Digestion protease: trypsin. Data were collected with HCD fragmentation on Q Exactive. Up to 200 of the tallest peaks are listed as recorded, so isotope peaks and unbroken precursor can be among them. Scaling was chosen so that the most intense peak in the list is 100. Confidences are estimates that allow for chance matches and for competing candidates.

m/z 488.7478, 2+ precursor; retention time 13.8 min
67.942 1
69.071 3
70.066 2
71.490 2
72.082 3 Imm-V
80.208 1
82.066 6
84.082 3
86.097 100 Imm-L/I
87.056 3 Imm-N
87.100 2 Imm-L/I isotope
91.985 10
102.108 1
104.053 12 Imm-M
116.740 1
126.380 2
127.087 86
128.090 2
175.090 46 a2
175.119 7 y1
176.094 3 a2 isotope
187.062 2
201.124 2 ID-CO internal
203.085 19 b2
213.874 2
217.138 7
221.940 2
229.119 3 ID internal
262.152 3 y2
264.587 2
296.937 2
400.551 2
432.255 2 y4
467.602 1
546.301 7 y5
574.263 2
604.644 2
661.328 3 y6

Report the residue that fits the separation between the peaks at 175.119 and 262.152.
gap=87.033; residue=serine (S); residue mass=87.032

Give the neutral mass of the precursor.
First m/z − 1.00728, then × 2: 975.481 Da.

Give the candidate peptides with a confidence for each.
AMIDNAVSR
Reliability: confident, 99%

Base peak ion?
The ion Imm-L/I gives the peak at m/z 86.097; it corresponds to the immonium ion of leucine or isoleucine.

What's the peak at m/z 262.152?
At m/z 262.152 the ion is y2, which denotes the last 2 residues (SR), charge 1+.

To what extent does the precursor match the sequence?
Calculated m/z: 488.7477; error: +0.3 ppm.

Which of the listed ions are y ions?
y1, y2, y4, y5 and y6.